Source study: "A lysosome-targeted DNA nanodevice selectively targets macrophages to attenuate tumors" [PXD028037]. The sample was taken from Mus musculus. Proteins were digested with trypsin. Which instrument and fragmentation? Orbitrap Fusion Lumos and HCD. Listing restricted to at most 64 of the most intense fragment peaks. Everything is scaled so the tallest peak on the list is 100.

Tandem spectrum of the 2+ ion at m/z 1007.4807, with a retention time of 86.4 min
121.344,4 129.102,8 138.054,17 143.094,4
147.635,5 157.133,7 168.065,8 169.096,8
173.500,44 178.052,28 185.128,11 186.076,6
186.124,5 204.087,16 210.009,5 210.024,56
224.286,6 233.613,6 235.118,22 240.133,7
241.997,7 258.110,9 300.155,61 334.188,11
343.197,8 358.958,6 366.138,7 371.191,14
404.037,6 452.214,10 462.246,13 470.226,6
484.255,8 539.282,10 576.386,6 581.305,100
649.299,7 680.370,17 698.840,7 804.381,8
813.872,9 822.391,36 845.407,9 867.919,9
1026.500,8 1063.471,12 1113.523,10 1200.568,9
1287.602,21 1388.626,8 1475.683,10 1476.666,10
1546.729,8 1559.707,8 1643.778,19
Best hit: LADAPASTSSSSQMVPHVQT 0.99
Modified residues: none
Calculated monoisotopic mass: 2012.9473 Da
Bond coverage: 13 of 19
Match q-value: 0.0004
Protein match: Myotubularin (Mtm1, Q9Z2C5)
Termini: one end was not made by the enzyme
Peaks accounted for: 157.133 (a2+), 169.096 (int. AP), 185.128 (b2+), 235.118 (int. PH), 240.133 (int. APA), 258.110 (int. ADA), 300.155 (b3+), 334.188 (int. VPH), 343.197 (a4+), 371.191 (b4+), 462.246 (int. PHVQ), 484.255 (y4+), 539.282 (b6+), 581.305 (y5+), 680.370 (y6+), 813.872 (y16-NH3++), 822.391 (y16++), 1026.500 (y9+), 1113.523 (y10+), 1200.568 (y11+), 1287.602 (y12+), 1388.626 (y13+), 1475.683 (y14+), 1546.729 (y15+), 1643.778 (y16+)